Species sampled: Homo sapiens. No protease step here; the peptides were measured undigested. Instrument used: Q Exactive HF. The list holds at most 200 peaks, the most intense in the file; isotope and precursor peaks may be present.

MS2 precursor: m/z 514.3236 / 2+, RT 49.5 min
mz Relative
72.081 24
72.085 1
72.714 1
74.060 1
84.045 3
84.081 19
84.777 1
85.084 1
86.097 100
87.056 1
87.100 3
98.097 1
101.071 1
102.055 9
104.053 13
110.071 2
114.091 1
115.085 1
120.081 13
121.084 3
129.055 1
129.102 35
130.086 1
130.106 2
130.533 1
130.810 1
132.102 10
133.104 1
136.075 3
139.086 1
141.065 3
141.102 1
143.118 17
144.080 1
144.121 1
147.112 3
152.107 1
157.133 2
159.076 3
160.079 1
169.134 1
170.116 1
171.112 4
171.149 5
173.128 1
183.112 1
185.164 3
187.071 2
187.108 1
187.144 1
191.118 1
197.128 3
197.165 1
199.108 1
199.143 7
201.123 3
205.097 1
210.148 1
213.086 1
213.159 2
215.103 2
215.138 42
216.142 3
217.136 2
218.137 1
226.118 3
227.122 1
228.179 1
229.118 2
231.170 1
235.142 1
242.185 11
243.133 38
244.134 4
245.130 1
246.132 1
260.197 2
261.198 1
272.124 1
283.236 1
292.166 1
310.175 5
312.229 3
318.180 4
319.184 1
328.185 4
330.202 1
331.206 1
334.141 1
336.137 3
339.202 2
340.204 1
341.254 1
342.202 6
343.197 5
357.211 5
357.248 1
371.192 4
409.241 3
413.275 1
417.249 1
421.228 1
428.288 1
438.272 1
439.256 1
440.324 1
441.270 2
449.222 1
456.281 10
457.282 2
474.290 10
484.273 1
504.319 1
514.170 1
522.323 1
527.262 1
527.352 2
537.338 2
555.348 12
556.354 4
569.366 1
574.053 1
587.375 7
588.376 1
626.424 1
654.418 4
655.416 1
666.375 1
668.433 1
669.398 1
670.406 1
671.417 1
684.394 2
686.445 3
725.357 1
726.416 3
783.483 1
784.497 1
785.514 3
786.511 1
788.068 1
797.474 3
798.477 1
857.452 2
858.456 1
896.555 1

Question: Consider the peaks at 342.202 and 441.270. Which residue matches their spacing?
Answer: The spacing comes out at 99.068. That corresponds to valine (V), residue mass 99.068.

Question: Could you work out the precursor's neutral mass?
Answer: The calculation (m/z − 1.00728) × 2 returns 1026.633 Da.

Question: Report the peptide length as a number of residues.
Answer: The peptide has 9 residues.

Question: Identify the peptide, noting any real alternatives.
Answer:
  LEVVLKDVL (confident, 99%)

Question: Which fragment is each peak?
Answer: 72.081 -> imm. V; 84.045 -> imm. E-H2O; 84.081 -> imm. K-NH3; 85.084 -> imm. K-NH3 M+1; 86.097 -> imm. L/I; 87.100 -> imm. L/I M+1; 102.055 -> imm. E; 114.091 -> y1-H2O; 132.102 -> y1; 133.104 -> y1 M+1; 171.149 -> VV-CO internal; 187.108 -> DV-CO internal; 199.143 -> VV internal; 201.123 -> EV-CO internal; 213.159 -> y2-H2O; 215.103 -> DV internal; 215.138 -> a2; 216.142 -> a2 M+1; 229.118 -> EV internal; 231.170 -> y2; 242.185 -> LK internal; 243.133 -> b2; 244.134 -> b2 M+1; 312.229 -> VVL internal; 328.185 -> y3-H2O; 341.254 -> VLK internal; 342.202 -> b3; 343.197 -> KDV internal; 357.211 -> LKD internal; 413.275 -> a4; 440.324 -> VVLK internal; 441.270 -> b4; 456.281 -> y4-H2O; 457.282 -> y4-H2O M+1; 474.290 -> y4; 569.366 -> y5-H2O; 587.375 -> y5; 588.376 -> y5 M+1; 668.433 -> y6-H2O; 686.445 -> y6; 785.514 -> y7; 786.511 -> y7 M+1; 797.474 -> b7; 798.477 -> b7 M+1

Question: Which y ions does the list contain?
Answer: y1, y2, y4, y5, y6 and y7.

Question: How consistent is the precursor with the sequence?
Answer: The computed m/z is 514.3235; the error is therefore +0.1 ppm.